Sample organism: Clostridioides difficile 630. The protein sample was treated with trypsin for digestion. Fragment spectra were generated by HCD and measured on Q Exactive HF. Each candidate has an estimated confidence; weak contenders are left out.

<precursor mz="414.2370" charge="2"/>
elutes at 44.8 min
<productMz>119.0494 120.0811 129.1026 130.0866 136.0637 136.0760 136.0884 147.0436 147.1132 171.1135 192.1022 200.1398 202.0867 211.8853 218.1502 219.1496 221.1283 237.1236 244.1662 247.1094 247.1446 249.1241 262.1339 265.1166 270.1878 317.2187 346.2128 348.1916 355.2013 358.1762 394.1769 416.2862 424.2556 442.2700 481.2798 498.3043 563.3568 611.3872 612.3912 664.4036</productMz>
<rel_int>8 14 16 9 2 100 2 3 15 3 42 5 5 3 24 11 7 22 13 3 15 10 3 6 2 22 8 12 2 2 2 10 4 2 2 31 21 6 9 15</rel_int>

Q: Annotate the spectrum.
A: 120.0811 immonium F, 129.1026 y1-H2O+, 130.0866 y1-NH3+, 136.0760 immonium Y, 147.1132 y1+, 171.1135 internal-VA, 200.1398 y2-H2O+, 218.1502 y2+, 219.1496 internal-FV-CO, 221.1283 internal-TF-CO, 237.1236 a2+, 247.1094 b2-H2O+, 247.1446 internal-FV, 249.1241 internal-TF, 265.1166 b2+, 317.2187 y3+, 346.2128 internal-FVV, 348.1916 internal-TFV, 394.1769 b3-H2O+, 416.2862 y4+, 563.3568 y5+, 664.4036 y6+

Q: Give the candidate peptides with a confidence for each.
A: YTFVVAK
Probability correct: 99%

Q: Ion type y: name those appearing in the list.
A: y1, y2, y3, y4, y5 and y6.

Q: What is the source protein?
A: Large ribosomal subunit protein uL23 (rplW, Q18CF8), residues 26 to 32.